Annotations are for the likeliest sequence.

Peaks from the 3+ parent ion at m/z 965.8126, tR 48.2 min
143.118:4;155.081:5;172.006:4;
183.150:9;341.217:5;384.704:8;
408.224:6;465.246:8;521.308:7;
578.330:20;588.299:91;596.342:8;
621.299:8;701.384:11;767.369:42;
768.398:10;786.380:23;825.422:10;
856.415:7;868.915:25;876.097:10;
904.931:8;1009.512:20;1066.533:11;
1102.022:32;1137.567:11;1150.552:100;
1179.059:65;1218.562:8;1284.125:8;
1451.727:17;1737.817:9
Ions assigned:
- y8, 768.398
- y8^2, 384.704
- y9 +G, 825.422
- y11 +PS, 1009.512
- y12 +G, 1066.533
- y13 +A, 1137.567
- y16 +KGE, 1451.727
- y19^2 +P[+15.9949]GD, 868.915
- y25^2, 1102.022
- y26^2 +P, 1150.552
- y27^2 +G, 1179.059
- y29^2 +PI, 1284.125
- b7, 596.342
- b5-H2O, 408.224
- b6-H2O, 521.308
- b7-H2O, 578.330
- a2, 143.118
- int GP, 155.081
Candidate peptides: {"GLTGPIGPP[+15.9949]GPAGAP[+15.9949]GDKGEAGPSGPP[+15.9949]GPTGAR": 0.30}
Precursor neutral mass: 2894.416 Da

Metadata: The biological material was derived from Mus musculus. Sample conditions: material: soleus muscle fiber sarcoplasm, laser-microdissected; extract: tryptic digest. Proteins were cut into peptides with trypsin. Acquisition was done on Q Exactive.